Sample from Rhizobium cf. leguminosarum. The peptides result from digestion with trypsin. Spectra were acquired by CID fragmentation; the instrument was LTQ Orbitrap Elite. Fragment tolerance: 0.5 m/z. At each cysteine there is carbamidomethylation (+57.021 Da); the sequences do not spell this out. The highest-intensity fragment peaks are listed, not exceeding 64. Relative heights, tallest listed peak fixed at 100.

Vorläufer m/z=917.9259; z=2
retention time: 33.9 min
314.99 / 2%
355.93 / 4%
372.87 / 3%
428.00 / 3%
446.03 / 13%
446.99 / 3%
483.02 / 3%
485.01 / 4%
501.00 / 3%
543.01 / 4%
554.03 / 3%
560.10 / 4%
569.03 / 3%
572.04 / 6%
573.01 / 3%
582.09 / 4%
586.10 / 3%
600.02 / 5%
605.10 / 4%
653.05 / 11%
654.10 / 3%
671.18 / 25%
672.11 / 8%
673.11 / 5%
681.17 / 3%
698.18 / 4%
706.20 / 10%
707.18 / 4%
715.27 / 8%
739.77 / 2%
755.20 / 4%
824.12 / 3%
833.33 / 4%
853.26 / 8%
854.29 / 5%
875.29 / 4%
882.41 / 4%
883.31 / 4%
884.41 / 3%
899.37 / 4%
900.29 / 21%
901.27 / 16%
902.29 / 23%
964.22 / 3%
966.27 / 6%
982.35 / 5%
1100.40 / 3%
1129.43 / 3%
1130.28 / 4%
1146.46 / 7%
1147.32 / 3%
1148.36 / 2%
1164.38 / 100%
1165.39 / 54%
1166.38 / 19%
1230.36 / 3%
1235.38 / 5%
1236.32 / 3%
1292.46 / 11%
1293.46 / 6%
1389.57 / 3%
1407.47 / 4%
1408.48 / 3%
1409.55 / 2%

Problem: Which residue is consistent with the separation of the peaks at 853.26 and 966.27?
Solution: Measured gap 113.01 versus residue mass 113.08: a match to leucine or isoleucine (L/I).

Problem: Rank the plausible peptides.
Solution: AVADADGAPTLM[Oxidation]TGTGQDK
Conf.: 0.99
Other candidates: none in contention

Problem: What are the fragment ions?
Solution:
ion	m/z
y6	605.10
y7	706.20
y8	853.26
y9	966.27
y11	1164.38
y12	1235.38
y13	1292.46
y14	1407.47
y15(2+)	739.77
y18(2+)	882.41
b5	428.00
b6	543.01
b7	600.02
b8	671.18
b11	982.35
b12	1129.43
b13	1230.36
y11-H2O	1146.46
y14-H2O	1389.57
b7-H2O	582.09
b8-H2O	653.05
a7	572.04
b8 isotope	672.11
y7 isotope	707.18
y8 isotope	854.29
y11 isotope	1165.39
y12 isotope	1236.32
y13 isotope	1293.46
y14 isotope	1408.48

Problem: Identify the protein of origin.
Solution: ATP synthase gamma chain (atpG, A0A7Y2W783, Rhizobium laguerreae), residues 59 to 77.

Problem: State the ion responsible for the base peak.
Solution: m/z 1164.38: y11, the last 11 residues (PTLMTGTGQDK), charge 1+.

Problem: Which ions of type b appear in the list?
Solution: b5, b6, b7, b8, b11, b12 and b13.